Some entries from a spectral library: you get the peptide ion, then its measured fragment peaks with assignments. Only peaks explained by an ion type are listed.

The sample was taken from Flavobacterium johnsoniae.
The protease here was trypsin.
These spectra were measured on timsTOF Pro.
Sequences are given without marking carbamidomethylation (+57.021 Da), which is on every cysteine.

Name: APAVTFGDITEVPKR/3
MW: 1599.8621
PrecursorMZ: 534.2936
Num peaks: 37
221.126 3 TF-CO internal
249.122 3 TF internal
250.171 3 y4^2
288.134 3 TFG-H2O internal
303.209 3 y2
306.144 3 TFG internal
311.207 6 a4
320.126 4 FGD internal
339.198 11 b4
383.238 6 y3-NH3
400.266 77 y3
422.242 5 b5-H2O
433.207 4 FGDI internal
440.254 5 b5
479.277 3 y8^2
499.332 27 y4
528.624 3 prec-NH3^3
572.303 5 y10-H2O^2
581.321 22 y10^2
587.330 3 b6
628.376 68 y5
644.331 9 b7
672.870 3 y12-NH3^2
707.901 3 y13-H2O^2
708.388 3 y13-NH3^2
712.404 3 y6-NH3
716.897 16 y13^2
729.423 78 y6
759.365 28 b8
842.505 22 y7
872.452 19 b9
1014.559 61 y9
1161.609 3 y10
1262.672 100 y11
1361.743 28 y12
1511.816 18 y14-H2O
1529.837 71 y14
Assignment confidence: confident, 99%

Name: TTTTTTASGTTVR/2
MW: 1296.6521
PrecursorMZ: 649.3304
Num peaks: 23
286.138 5 b3-H2O
304.150 8 b3
361.173 6 TTAS internal
387.185 41 b4-H2O
405.199 13 b4
438.231 12 y9-H2O^2
476.279 6 y4
488.240 11 b5-H2O
506.246 9 b5
533.302 28 y5
539.287 20 y11-H2O^2
548.278 9 y11^2
589.288 4 b6-H2O
589.799 7 y12-H2O^2
620.333 37 y6
640.812 7 prec-NH3^2
660.316 10 b7-H2O
678.328 3 b7
691.375 74 y7
792.425 54 y8
893.466 100 y9
994.521 55 y10
1095.566 24 y11
Assignment confidence: confident, 99%

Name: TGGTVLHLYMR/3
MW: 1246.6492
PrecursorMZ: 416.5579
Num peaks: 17
306.154 13 y2
364.234 7 LHL internal
451.265 9 TVLH internal
452.197 2 y3-NH3
466.259 7 y7^2
469.220 25 y3
508.282 4 y8-NH3^2
527.296 6 LHLY internal
545.297 6 y9^2
564.800 8 y10-H2O^2
565.282 4 y4-NH3
582.307 53 y4
702.350 4 y5-NH3
719.368 100 y5
815.419 2 y6-NH3
832.451 69 y6
931.530 5 y7
Assignment confidence: confident, 99%